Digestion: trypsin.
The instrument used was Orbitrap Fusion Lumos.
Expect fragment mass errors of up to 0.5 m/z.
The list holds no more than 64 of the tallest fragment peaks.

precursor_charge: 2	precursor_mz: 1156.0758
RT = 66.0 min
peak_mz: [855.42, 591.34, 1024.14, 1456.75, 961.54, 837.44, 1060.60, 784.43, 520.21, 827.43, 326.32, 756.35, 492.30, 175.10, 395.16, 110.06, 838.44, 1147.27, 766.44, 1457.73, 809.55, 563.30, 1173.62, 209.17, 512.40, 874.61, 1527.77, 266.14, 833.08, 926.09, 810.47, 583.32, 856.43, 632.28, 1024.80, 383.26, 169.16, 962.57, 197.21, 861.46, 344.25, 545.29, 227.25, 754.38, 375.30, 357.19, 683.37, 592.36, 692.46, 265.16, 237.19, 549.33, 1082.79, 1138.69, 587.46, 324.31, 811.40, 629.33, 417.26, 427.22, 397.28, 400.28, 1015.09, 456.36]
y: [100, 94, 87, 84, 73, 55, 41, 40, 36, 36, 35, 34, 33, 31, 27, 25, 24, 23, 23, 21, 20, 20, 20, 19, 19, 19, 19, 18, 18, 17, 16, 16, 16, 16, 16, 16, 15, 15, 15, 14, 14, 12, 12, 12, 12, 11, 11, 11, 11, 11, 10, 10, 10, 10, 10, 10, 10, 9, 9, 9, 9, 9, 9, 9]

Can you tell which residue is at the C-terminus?
R = arginine.

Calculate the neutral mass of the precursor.
Take the m/z, subtract 1.00728, multiply what remains by 2, and you get 2310.137 Da.

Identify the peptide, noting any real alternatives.
YTPVEGHAPWLVSGNASQLER
Match confidence: 99%

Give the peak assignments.
175.10 y1
417.26 y3
545.29 y4
632.28 y5
961.54 y9
1060.60 y10
1173.62 y11
587.46 y11 2+
1456.75 y13
1527.77 y14
833.08 y15 2+
861.46 y16 2+
926.09 y17 2+
1024.14 y19 2+
265.16 b2
784.43 b7
855.42 b8
1138.69 b10
400.28 y3-NH3
344.25 b3-H2O
629.33 b6-H2O
766.44 b7-H2O
837.44 b8-H2O
237.19 a2
756.35 a7
827.43 a8
1147.27 precursor-H2O 2+
110.06 imm(H)
838.44 b8-H2O isotope
962.57 y9 isotope
1457.73 y13 isotope

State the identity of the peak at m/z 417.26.
Assignment for m/z 417.26: y3, i.e. the last 3 residues (LER), charge 1+.

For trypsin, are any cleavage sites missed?
No missed sites.

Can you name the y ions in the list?
y1, y3, y4, y5, y9, y10, y11, y13, y14, y15, y16, y17 and y19.